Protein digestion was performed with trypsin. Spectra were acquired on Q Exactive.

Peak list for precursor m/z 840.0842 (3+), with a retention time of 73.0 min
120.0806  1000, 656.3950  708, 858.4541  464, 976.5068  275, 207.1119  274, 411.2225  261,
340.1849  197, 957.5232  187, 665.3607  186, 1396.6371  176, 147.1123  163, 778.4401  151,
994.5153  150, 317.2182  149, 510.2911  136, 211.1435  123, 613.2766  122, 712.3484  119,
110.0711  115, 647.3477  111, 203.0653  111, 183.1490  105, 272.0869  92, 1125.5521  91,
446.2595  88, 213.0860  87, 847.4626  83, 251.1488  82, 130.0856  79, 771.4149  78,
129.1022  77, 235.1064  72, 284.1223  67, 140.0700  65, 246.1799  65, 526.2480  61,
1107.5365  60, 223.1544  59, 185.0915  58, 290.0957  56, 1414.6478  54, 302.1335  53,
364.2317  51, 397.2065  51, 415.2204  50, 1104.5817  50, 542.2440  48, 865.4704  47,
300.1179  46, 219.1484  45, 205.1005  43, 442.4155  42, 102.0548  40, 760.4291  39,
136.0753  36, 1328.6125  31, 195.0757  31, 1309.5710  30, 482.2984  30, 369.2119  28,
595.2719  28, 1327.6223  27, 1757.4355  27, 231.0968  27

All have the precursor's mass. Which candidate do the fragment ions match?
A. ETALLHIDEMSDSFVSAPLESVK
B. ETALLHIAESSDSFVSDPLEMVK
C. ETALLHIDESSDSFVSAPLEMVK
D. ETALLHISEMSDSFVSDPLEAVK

Choose D, ETALLHISEMSDSFVSDPLEAVK. Counting the matched b and y ions gives 7 for A, 7 for B, 7 for C and 19 for D.

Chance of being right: 99%
Interpreted peaks: 102.0548 (a1); 110.0711 (immonium H); 120.0806 (immonium F); 129.1022 (y1-H2O); 130.0856 (y1-NH3); 147.1123 (y1); 183.1490 (internal PL-CO); 203.0653 (internal SD); 207.1119 (internal SF-CO); 211.1435 (internal PL); 213.0860 (b2-H2O); 223.1544 (internal LH-CO); 231.0968 (b2); 235.1064 (internal SF); 246.1799 (y2); 251.1488 (internal LH); 272.0869 (internal SDS-H2O); 284.1223 (b3-H2O); 290.0957 (internal SDS); 300.1179 (internal SDP); 302.1335 (b3); 317.2182 (y3); 340.1849 (internal PLE); 364.2317 (internal LLH); 397.2065 (b4-H2O); 411.2225 (internal PLEA); 415.2204 (b4); 446.2595 (y4); 510.2911 (b5-H2O); 647.3477 (b6-H2O); 656.3950 (y6); 665.3607 (b6); 760.4291 (b7-H2O); 771.4149 (y7); 778.4401 (b7); 847.4626 (b8-H2O); 858.4541 (y8); 865.4704 (b8); 957.5232 (y9); 976.5068 (b9-H2O); 994.5153 (b9); 1104.5817 (y10); 1107.5365 (b10-H2O); 1125.5521 (b10); 1327.6223 (b12); 1396.6371 (b13-H2O); 1414.6478 (b13)